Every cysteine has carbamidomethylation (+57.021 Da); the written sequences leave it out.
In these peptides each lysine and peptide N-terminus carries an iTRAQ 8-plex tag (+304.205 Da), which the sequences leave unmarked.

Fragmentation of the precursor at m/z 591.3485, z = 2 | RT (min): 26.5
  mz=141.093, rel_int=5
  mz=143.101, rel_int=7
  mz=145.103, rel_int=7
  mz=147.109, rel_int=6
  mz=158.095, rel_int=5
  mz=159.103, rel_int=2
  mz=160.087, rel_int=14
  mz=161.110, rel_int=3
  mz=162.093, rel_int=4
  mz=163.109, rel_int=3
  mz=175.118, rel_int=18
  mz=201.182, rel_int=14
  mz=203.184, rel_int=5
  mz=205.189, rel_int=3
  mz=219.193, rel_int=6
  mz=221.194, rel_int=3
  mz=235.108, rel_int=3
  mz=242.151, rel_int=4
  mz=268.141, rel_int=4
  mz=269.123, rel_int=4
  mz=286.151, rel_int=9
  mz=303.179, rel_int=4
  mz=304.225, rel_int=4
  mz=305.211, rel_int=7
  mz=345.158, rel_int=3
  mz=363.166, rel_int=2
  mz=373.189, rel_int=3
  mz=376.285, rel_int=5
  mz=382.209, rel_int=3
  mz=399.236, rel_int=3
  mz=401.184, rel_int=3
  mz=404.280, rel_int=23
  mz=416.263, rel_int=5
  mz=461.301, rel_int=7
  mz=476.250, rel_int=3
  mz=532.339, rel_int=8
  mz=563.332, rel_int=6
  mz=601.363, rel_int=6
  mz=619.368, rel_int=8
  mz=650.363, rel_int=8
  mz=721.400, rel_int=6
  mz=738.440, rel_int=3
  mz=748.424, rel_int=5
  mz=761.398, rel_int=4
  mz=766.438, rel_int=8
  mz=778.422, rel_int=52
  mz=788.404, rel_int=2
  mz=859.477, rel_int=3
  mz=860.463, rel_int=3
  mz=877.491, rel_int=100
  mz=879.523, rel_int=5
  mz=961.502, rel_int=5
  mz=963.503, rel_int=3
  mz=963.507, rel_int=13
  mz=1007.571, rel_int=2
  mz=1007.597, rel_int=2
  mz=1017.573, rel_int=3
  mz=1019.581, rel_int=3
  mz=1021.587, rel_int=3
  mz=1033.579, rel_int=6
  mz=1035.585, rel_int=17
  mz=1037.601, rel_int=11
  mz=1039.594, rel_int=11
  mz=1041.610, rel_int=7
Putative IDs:
  VGASFLQR: confident, 99%
Modifications: only the fixed ones
Precursor mass error: -3.9 ppm
Bond coverage: 7 of 7
Protein's organism: Mus musculus
Stretches of unproven order: none
Annotated peaks: y1 +R = 175.12; y2 +Q = 303.18; y3 +L = 416.26; y4 +F = 563.33; y5 +S = 650.36; y6 +A = 721.40; y7 +G = 778.42; b1 +V = 404.28; b2 +G = 461.30; b3 +A = 532.34; b4 +S = 619.37; b5 +F = 766.44; b6 +L = 879.52; b7 +Q = 1007.57; y1-17 = 158.10; y2-17 = 286.15; y3-17 = 399.24; y7-17 = 761.40; b4-18 = 601.36; b5-18 = 748.42; a1 = 376.29; a5 = 738.44; internal GASF = 363.17; internal SFLQ = 476.25; whole tag = 305.21

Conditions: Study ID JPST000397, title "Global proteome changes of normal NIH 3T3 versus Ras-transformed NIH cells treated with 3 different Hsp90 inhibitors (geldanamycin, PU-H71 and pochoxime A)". The sample originates from Mus musculus. Sample conditions: material: cultured fibroblast cells; time: 24 h treatment; medium: DMEM with 10% fetal bovine serum; mixed in run: normal NIH-3T3 and Ras-transformed NIH-3T3 cells treated with vehicle (DMSO), geldanamycin, PU-H71 or pochoxime A. Digestion enzyme: trypsin. Spectra from TripleTOF 5600.